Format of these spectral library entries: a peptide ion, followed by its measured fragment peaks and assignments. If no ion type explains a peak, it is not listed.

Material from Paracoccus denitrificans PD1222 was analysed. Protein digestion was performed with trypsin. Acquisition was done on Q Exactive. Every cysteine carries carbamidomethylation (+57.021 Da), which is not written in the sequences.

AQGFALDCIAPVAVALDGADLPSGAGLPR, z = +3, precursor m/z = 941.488
197.128 57 PV internal
244.093 37 DGA internal
255.144 35 y(2)-NH3
257.124 36 b(3)
268.166 239 APV internal
272.172 248 y(2)
300.157 34 ALD internal
357.179 39 ALDG internal
359.119 42 DGAD internal
438.272 49 PVAVA internal
442.281 111 y(4)
483.257 32 y(10)-NH3++
754.421 999 y(8)
867.508 249 y(9)
976.456 130 b(9)
982.528 259 y(10)
1047.492 315 b(10)
1053.564 46 y(11)
1110.601 318 y(12)
1225.622 261 y(13)
1314.657 127 b(13)
1338.708 108 y(14)
1409.730 63 y(15)
Certainty: 99%

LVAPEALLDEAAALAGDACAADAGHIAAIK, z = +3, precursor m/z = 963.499
213.160 999 b(2)
227.102 226 PE internal
260.197 75 y(2)
284.198 150 b(3)
298.139 514 APE internal
402.271 146 y(4)
411.225 288 PEAL internal
524.305 105 PEALL internal
694.410 81 b(7)
709.431 100 y(7)
780.470 332 y(8)
839.413 127 y(18)-H2O++
848.426 97 y(18)++
895.499 245 y(9)
910.457 123 y(20)-H2O++
966.537 366 y(10)
1037.575 257 y(11)
1197.606 354 y(12)
1440.693 659 y(15)
1511.735 707 y(16)
1624.799 108 y(17)
1695.857 109 y(18)
Certainty: 99%